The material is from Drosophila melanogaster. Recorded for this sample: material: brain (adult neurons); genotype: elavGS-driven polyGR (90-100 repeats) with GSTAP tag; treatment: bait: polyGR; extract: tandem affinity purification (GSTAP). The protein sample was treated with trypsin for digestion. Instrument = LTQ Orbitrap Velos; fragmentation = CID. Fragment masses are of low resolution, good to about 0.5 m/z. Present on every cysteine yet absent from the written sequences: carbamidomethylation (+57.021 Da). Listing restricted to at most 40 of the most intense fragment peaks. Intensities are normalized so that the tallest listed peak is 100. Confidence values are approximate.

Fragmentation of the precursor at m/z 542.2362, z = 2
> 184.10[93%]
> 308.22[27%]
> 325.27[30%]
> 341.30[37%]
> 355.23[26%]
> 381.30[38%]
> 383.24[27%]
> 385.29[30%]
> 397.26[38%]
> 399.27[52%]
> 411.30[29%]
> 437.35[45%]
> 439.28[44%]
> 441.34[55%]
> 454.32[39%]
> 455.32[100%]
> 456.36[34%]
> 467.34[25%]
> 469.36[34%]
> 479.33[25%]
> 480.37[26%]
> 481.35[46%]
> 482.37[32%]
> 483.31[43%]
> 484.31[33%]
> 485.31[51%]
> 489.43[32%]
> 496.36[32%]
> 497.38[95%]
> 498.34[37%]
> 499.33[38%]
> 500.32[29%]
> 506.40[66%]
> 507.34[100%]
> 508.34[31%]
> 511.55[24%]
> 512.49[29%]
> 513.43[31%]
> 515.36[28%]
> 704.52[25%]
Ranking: no reliable match
Neutral mass: 1082.458 Da